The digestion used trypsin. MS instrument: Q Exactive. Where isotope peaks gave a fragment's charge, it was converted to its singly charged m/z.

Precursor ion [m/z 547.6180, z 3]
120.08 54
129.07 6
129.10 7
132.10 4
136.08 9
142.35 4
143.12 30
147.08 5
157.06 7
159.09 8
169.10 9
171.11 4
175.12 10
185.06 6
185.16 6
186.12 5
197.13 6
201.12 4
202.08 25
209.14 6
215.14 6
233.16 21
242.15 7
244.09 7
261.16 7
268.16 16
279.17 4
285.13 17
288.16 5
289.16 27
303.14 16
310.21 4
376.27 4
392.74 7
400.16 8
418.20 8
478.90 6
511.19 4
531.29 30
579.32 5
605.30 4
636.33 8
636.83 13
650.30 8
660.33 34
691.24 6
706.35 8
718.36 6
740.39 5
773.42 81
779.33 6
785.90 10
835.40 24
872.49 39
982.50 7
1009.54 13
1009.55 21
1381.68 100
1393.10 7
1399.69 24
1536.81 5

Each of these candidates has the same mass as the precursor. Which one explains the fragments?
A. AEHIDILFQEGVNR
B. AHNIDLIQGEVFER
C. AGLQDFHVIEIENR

Choice C, AGLQDFHVIEIENR.

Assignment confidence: very high
Fragment annotation: 175.12 = y1, 289.16 = y2, 418.20 = y3, 531.29 = y4, 660.33 = y5, 773.42 = y6, 872.49 = y7, 1009.55 = y8, 636.33 = y10^2+, 1399.69 = y11, 129.07 = b2, 242.15 = b3, 1381.68 = y11-H2O, 143.12 = int GL-CO, 171.11 = int GL, 244.09 = int QD, 285.13 = int FH, 400.16 = int DFH, 120.08 = F immonium